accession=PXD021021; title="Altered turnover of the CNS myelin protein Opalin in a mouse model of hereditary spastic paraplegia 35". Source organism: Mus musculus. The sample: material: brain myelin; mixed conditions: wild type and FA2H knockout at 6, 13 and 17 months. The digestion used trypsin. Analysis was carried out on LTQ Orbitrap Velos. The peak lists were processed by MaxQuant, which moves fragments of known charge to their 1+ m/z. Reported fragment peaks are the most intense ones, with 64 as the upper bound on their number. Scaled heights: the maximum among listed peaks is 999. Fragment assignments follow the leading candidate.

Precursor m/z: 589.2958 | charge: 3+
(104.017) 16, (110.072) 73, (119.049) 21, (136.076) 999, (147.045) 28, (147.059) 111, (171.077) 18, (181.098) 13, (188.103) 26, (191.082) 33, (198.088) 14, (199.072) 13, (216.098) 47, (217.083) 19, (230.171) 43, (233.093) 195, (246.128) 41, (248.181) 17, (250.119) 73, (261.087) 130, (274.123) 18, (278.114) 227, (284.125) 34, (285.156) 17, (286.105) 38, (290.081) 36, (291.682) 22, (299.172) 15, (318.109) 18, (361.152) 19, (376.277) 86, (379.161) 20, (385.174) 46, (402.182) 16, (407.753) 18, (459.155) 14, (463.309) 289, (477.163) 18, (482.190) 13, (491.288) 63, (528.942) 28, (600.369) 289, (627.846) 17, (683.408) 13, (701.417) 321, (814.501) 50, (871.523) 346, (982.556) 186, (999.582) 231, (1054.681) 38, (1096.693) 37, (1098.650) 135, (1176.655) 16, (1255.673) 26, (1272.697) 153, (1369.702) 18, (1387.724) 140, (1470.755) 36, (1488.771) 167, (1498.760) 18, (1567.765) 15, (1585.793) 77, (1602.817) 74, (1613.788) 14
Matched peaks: 376.277 is y1+; 463.309 is y2+; 600.369 is y3+; 701.417 is y4+; 814.501 is y5+; 407.753 is y5++; 871.523 is y6+; 999.582 is y7+; 1098.650 is y8+; 1272.697 is y9+; 1387.724 is y10+; 1488.771 is y11+; 1602.817 is y12+; 278.114 is b2+; 379.161 is b3+; 291.682 is y3-H2O++; 683.408 is y4-H2O+; 982.556 is y7-NH3+; 491.288 is y7-H2O++; 1255.673 is y9-NH3+; 627.846 is y9-H2O++; 1369.702 is y10-H2O+; 1470.755 is y11-H2O+; 1585.793 is y12-NH3+; 261.087 is b2-NH3+; 361.152 is b3-H2O+; 477.163 is b4-NH3+; 250.119 is a2+; 188.103 is internal NT-CO; 198.088 is internal NT-H2O; 199.072 is internal TD-H2O; 216.098 is internal NT; 217.083 is internal TD; 246.128 is internal C[Propionamide]V-CO; 274.123 is internal C[Propionamide]V; 285.156 is internal VQG; 290.081 is internal DC[Propionamide]; 299.172 is internal QGL; 402.182 is internal C[Propionamide]VQ; 110.072 is imm. H; 136.076 is imm. Y; 230.171 is intact tag
Likeliest peptide: YNTDC[Propionamide]VQGLTHSK[TMT6plex] (prob. 99%)
Modified residues: propionamide on C5 and a TMT 6/10/11-plex tag on K13 | Molecular formula: C72[13C]4H121N20[15N]O25S | Precursor error: -0.7 ppm | Cleavages seen: 12 of 12 | Observed mass: 1764.866 Da